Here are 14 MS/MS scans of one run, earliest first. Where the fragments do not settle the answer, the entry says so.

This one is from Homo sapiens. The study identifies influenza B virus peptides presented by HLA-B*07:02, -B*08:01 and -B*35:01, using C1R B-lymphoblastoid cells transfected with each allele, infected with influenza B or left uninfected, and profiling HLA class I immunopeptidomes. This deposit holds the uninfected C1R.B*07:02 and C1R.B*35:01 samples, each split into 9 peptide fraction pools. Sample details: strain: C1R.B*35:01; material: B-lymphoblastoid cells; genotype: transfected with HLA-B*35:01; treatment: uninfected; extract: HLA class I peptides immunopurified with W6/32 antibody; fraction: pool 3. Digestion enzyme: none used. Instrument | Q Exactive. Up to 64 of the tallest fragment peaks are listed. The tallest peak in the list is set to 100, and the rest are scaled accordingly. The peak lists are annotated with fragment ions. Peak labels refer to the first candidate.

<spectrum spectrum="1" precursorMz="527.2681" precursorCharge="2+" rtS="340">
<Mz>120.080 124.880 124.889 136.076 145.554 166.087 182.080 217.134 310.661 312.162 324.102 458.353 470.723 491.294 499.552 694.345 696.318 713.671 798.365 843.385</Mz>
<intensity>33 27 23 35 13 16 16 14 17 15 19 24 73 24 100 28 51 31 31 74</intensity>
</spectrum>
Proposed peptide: unknown

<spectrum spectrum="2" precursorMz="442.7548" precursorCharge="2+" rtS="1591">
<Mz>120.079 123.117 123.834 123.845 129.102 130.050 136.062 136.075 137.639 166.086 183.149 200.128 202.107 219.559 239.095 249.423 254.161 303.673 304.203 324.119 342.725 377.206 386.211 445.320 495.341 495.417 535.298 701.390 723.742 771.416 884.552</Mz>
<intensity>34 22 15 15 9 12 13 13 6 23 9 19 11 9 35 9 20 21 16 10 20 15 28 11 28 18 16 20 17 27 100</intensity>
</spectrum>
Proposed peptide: unidentified

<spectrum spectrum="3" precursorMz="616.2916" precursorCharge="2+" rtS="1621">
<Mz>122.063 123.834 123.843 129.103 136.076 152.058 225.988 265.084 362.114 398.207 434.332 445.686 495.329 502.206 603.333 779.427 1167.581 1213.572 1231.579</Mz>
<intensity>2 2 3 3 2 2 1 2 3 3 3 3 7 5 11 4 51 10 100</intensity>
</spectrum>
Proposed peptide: not identified

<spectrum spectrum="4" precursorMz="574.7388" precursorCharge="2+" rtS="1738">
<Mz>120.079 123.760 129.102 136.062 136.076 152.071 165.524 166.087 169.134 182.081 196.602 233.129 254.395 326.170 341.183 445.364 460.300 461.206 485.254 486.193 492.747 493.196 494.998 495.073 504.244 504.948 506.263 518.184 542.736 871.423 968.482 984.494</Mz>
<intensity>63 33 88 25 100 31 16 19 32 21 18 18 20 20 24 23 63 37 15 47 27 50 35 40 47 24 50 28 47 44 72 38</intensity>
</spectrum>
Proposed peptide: no reliable match

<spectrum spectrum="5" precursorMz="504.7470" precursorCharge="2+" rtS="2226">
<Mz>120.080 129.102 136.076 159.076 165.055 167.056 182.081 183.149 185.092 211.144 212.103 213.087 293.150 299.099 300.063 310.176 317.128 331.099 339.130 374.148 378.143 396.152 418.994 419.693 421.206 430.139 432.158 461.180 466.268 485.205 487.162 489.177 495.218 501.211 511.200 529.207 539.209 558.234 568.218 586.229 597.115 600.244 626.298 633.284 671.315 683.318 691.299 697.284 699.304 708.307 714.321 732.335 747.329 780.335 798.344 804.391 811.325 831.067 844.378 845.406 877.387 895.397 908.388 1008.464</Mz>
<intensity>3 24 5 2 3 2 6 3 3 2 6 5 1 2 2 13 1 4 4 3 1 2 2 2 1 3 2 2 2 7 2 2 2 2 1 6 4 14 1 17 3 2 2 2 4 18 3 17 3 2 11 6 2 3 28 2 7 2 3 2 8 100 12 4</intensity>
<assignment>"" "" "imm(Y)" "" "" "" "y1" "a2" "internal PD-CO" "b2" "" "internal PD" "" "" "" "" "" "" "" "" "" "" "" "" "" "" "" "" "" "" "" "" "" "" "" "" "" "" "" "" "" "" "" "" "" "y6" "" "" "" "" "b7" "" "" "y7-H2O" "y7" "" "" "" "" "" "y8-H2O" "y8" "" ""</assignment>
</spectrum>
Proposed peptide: IPDDATTLY
Reliability: fair, 75%

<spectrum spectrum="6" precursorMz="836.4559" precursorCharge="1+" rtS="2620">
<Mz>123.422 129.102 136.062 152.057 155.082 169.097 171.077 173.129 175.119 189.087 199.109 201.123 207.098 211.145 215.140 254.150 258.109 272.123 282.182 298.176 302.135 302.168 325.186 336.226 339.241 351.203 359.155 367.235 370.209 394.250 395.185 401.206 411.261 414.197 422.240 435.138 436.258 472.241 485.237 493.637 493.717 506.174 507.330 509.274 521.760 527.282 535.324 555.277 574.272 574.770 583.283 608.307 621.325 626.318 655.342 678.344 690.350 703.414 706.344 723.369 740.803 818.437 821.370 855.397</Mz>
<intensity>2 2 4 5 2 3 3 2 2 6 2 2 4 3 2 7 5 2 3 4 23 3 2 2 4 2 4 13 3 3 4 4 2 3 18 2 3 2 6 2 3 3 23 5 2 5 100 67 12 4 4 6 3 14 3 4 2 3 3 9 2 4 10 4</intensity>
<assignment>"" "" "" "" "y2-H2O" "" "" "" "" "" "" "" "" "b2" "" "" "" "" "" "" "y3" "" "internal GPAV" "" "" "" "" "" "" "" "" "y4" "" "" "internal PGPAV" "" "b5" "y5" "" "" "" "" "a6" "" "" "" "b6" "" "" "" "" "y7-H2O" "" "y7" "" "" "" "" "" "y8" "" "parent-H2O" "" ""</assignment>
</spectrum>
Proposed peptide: LPGPAVEGP
Reliability: good, 90%
Precursor mass error: +5.6 ppm | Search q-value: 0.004

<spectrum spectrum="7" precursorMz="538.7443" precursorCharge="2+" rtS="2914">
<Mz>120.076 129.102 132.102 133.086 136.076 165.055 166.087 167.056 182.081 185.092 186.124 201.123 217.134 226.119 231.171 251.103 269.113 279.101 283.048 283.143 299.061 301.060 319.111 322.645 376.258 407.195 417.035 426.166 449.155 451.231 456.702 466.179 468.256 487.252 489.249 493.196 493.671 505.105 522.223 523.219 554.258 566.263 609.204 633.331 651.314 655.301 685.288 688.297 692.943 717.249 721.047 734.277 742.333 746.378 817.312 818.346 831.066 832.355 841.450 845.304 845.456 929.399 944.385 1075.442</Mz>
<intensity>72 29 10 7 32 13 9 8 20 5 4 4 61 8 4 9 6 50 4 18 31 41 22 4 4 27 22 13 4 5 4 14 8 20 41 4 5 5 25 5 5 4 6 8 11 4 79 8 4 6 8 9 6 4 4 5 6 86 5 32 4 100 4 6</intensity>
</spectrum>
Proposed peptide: no reliable match

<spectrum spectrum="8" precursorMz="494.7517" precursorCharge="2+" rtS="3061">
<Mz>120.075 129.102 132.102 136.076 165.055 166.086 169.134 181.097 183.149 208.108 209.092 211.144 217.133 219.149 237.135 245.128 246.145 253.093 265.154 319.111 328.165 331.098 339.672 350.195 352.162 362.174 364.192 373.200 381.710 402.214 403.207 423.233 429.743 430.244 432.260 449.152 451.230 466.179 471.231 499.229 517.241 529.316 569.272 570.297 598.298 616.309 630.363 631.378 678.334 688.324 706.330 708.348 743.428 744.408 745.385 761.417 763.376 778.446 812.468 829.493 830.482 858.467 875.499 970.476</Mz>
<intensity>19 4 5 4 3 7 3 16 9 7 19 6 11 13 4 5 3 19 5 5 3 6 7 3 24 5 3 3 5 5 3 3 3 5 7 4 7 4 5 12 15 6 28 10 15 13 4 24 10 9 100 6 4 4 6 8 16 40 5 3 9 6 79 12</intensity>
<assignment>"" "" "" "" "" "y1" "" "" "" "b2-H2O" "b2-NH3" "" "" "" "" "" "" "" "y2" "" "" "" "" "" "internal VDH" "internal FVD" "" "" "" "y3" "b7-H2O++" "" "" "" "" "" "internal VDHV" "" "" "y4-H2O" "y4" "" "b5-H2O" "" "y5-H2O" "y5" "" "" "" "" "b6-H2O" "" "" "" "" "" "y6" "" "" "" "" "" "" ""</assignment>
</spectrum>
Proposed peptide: QPFVDHVF
Reliability: firm, 99%
Precursor mass error: +7.5 ppm | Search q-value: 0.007

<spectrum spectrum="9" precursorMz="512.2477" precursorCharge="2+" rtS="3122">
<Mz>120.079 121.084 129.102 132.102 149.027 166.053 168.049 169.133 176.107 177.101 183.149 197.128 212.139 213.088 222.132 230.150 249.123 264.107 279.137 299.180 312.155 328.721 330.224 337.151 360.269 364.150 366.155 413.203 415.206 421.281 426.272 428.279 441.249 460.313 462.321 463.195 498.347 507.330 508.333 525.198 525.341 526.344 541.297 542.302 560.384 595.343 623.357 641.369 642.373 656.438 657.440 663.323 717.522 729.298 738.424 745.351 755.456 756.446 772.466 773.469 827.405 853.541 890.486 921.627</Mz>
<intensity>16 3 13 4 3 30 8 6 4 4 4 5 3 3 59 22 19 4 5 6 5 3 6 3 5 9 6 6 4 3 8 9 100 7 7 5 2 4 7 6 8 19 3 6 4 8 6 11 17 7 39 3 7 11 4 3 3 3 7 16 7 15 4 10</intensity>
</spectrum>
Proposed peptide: no reliable match

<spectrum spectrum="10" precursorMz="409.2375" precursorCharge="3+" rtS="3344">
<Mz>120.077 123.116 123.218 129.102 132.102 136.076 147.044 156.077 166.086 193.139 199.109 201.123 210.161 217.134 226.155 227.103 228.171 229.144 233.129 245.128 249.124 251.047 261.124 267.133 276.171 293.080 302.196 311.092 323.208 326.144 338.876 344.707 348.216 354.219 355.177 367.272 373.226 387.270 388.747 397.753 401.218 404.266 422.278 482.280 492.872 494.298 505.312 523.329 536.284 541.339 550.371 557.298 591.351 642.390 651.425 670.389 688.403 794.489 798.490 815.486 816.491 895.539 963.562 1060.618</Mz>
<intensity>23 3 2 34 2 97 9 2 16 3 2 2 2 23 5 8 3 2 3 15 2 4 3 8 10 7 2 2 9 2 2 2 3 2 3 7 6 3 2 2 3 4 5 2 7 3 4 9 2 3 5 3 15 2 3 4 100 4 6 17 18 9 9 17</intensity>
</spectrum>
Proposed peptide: no reliable match
Several fragments fit a peptide of similar m/z: YPFKPPKVTF [z=3] - 166.09 [y1], 261.12 [b2], 267.13 [y2], 494.30 [y4], 536.28 [b4], 591.35 [y5], 688.40 [y6], 963.56 [y8], 1060.62 [y9]

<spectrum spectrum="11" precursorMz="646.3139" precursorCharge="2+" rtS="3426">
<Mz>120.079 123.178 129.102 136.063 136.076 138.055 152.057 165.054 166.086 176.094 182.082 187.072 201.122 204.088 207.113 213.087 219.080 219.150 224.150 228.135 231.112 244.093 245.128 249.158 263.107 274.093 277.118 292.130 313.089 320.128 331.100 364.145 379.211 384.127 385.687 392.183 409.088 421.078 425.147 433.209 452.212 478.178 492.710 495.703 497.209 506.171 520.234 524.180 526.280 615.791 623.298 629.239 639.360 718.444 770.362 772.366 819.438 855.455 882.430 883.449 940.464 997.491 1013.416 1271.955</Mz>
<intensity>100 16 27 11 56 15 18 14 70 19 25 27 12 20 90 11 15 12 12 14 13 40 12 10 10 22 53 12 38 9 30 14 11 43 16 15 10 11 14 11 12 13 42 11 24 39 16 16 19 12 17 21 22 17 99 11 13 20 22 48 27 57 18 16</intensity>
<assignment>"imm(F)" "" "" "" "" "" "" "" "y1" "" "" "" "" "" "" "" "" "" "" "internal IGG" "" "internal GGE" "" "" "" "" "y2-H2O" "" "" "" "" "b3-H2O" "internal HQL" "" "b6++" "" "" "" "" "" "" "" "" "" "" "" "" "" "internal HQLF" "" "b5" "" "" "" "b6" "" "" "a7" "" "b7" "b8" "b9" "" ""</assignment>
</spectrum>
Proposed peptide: M(ox)PHQLFIGGEF
Reliability: good, 95%
Precursor mass error: +5.1 ppm | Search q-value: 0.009

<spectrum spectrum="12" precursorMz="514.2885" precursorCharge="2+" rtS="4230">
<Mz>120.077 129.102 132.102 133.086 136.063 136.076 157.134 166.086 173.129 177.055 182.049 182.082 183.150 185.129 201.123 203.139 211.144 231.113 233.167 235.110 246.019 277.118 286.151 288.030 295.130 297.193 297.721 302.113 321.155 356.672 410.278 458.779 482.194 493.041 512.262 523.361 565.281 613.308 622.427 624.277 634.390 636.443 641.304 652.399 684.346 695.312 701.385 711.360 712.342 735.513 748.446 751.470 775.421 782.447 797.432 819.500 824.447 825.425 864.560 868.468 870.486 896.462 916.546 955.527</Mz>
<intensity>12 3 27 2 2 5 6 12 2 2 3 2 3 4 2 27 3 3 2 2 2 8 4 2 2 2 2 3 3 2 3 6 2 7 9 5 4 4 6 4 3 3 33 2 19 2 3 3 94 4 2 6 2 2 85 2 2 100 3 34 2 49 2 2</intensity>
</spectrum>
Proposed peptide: none found

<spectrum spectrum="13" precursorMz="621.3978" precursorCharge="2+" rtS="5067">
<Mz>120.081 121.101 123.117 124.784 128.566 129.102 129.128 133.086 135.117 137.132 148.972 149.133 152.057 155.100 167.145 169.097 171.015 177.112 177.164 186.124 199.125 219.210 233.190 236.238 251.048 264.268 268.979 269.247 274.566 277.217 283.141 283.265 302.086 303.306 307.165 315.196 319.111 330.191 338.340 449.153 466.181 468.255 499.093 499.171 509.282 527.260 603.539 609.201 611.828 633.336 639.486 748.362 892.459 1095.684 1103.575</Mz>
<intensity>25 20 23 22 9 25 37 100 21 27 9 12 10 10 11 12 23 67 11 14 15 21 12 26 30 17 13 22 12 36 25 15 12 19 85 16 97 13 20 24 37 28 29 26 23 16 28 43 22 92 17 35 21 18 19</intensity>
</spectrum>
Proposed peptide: unassigned

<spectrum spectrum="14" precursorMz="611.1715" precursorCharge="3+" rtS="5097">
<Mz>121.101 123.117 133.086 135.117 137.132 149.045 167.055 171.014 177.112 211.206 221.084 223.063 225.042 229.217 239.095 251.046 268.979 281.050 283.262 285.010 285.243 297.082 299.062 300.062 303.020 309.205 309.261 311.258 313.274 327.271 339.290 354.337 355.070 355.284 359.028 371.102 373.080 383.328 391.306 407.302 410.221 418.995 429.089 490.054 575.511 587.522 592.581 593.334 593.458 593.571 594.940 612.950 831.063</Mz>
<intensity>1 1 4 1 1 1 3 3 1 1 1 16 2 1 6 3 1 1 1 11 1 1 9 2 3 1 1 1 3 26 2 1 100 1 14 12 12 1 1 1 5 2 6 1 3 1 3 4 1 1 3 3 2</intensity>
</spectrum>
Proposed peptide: not identified